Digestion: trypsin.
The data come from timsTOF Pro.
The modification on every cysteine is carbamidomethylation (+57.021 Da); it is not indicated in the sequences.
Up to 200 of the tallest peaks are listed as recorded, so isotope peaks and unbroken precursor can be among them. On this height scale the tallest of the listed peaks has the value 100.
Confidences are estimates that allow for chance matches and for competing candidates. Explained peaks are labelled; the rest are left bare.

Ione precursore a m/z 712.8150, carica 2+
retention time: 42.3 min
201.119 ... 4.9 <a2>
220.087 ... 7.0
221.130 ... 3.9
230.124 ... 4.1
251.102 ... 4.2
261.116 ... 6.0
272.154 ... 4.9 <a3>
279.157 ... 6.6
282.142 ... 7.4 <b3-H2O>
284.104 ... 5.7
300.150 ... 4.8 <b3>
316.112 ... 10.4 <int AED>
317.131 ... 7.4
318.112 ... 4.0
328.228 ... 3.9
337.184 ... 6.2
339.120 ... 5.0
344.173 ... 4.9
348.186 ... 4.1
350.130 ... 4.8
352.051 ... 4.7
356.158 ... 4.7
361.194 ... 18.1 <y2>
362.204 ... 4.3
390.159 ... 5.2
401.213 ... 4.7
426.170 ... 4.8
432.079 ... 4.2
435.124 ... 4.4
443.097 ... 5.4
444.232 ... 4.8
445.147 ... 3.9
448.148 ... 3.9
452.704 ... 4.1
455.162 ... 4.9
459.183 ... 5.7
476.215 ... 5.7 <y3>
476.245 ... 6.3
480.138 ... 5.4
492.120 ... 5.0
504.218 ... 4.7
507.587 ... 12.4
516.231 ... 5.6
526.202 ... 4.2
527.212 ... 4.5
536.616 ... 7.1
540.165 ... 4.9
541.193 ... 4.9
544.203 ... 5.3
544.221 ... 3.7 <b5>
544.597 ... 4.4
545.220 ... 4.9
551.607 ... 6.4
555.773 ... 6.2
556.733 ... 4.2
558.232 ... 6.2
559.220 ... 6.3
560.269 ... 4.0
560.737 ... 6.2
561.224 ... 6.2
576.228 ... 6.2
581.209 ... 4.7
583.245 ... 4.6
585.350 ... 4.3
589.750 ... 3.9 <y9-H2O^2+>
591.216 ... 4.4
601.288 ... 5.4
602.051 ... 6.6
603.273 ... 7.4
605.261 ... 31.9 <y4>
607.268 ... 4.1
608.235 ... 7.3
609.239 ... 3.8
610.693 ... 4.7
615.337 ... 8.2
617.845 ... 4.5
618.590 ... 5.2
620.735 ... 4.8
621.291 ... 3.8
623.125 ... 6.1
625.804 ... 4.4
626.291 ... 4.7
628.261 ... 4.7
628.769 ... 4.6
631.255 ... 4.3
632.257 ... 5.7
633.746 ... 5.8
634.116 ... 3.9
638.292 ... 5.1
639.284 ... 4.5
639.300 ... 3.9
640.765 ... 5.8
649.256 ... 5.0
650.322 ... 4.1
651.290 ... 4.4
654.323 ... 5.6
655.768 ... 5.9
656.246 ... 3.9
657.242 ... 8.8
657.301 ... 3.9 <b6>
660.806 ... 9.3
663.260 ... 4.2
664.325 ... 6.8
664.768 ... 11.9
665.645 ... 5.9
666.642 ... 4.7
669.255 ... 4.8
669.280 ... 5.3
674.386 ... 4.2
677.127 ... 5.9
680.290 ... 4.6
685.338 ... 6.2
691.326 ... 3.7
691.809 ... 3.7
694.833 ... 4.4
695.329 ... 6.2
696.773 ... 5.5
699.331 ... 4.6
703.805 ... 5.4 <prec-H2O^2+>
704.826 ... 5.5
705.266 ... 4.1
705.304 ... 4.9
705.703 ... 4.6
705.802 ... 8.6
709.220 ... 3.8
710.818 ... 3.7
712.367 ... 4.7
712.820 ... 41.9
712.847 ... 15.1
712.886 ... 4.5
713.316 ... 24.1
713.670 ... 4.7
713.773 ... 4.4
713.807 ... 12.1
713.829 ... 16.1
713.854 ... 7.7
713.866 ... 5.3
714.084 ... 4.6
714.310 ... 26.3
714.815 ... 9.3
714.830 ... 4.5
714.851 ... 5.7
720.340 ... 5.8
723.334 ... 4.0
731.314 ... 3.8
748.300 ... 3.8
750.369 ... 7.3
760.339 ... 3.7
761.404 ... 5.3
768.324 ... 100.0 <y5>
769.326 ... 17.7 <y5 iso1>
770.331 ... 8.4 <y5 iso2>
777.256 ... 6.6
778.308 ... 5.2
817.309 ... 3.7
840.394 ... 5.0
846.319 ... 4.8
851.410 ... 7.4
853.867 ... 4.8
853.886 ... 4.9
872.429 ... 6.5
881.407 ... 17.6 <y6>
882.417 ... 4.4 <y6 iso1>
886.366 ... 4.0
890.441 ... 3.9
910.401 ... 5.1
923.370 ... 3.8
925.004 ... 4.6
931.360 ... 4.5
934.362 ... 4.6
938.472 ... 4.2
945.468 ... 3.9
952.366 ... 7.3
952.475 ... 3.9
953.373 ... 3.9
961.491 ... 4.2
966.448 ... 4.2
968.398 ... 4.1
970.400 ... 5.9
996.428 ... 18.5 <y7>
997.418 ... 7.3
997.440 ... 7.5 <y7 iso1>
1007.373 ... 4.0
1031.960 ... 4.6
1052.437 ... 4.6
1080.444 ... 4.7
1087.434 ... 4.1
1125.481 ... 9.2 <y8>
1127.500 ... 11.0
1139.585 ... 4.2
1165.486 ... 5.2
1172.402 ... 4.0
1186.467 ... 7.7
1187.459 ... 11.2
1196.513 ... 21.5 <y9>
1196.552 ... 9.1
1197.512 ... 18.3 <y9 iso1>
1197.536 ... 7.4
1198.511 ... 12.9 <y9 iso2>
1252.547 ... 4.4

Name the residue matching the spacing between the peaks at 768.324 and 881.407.
The gap amounts to 113.083; the matching residue is leucine or isoleucine (L/I) at residue mass 113.084.

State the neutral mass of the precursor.
1423.615 Da, from (m/z − 1.00728) × 2.

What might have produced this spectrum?
EVAEDIYEDWR, secure

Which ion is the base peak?
Assignment for m/z 768.324: y5, i.e. the last 5 residues (YEDWR), charge 1+.

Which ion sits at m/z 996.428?
It is y7 at m/z 996.428: the last 7 residues (DIYEDWR), charge 1+.